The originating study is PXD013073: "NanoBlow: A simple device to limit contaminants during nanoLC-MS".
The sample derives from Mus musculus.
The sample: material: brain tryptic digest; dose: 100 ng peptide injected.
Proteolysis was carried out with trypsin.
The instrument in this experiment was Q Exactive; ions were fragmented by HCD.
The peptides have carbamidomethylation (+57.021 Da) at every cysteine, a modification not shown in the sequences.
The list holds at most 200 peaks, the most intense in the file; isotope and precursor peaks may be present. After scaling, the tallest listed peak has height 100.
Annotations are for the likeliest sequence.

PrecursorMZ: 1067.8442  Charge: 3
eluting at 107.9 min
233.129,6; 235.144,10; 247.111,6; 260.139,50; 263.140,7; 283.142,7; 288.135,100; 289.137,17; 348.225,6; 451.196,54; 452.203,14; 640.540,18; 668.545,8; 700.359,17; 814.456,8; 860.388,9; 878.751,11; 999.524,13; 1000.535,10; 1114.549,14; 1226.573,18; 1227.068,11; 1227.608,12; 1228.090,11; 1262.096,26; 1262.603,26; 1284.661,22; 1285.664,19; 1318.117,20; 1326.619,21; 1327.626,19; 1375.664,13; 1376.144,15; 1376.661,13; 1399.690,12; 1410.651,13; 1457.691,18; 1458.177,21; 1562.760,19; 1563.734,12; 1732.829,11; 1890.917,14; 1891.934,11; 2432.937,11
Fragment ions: 700.359 is y6; 999.524 is y8; 1114.549 is y9; 1284.661 is y11; 1399.690 is y12; 1562.760 is y13; 1732.829 is y15; 1890.917 is y17; 1226.573 is y22^2; 1262.096 is y23^2; 1326.619 is y24^2; 1376.144 is y25^2; 1457.691 is y26^2; 288.135 is b2; 451.196 is b3; 1318.117 is y24-NH3^2; 260.139 is a2; 235.144 is YV-CO internal; 263.140 is YV internal; 289.137 is b2 iso1; 452.203 is b3 iso1; 1000.535 is y8 iso1; 1227.068 is y22^2 iso1; 1262.603 is y23^2 iso1; 1285.664 is y11 iso1; 1891.934 is y17 iso1
Best hit: TWYVQ(deam)ATCATQGTGLYDGLDWLSHELSK
Probability correct: 0.50
Next best: TWYVQATCATQGTGLYDGLDWLSHELSK as its M+1 isotope (0.40)
The 1 Da shift has two readings: isotope or deamidation.
Organism: Mus musculus; Neutral mass: 3200.511 Da